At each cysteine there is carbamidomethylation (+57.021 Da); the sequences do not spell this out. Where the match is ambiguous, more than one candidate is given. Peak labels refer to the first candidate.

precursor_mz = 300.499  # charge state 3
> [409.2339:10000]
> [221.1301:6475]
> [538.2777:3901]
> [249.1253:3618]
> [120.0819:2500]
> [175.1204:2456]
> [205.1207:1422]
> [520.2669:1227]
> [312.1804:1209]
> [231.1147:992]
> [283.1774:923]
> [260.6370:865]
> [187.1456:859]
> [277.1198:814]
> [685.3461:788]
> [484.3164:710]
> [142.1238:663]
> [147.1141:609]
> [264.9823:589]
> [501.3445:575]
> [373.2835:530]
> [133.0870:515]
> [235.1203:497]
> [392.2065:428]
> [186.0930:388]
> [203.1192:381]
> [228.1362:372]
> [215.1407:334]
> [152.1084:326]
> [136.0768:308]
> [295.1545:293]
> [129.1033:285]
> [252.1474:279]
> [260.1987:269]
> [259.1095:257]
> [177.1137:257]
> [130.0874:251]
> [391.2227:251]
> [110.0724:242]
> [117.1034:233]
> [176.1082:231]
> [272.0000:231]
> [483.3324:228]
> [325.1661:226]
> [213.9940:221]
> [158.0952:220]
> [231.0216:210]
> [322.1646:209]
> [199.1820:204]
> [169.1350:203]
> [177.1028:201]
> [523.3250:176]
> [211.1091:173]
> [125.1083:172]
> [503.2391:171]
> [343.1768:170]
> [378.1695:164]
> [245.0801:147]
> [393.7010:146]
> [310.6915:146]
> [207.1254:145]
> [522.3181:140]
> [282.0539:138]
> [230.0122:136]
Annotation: {"y1": 175.1204, "y2": 312.1804, "y3": 409.2339, "y3^2": 205.1207, "y4": 538.2777, "y5": 685.3461, "y5^2": 343.1768, "y6^2": 393.7010, "b2": 215.1407, "y1-NH3": 158.0952, "y2-NH3": 295.1545, "y3-H2O": 391.2227, "y3-NH3": 392.2065, "y4-H2O": 520.2669, "y4-H2O^2": 260.6370, "a2": 187.1456, "int. PH-CO": 207.1254, "int. TF-CO": 221.1301, "int. TF-H2O": 231.1147, "int. PH": 235.1203, "int. TF": 249.1253, "int. FE-H2O": 259.1095, "int. FE": 277.1198, "int. TFE": 378.1695, "imm. H": 110.0724, "imm. F": 120.0819}
Assignment: LTFEPHR - very high, 99%
Modified residues: none
Chemical formula: C41H62N12O11
Share of listed intensity explained: 77%
Cleavages seen: 6 of 6
Protein: Probable E3 ubiquitin-protein ligase HERC1 (HERC1, Q15751)
Location: 449-455
Measured neutral mass: 898.475 Da
Residues whose order the peaks leave open: none

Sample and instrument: This sample is of Homo sapiens origin. Proteins were cut into peptides with trypsin. Tandem mass spectra were obtained by HCD.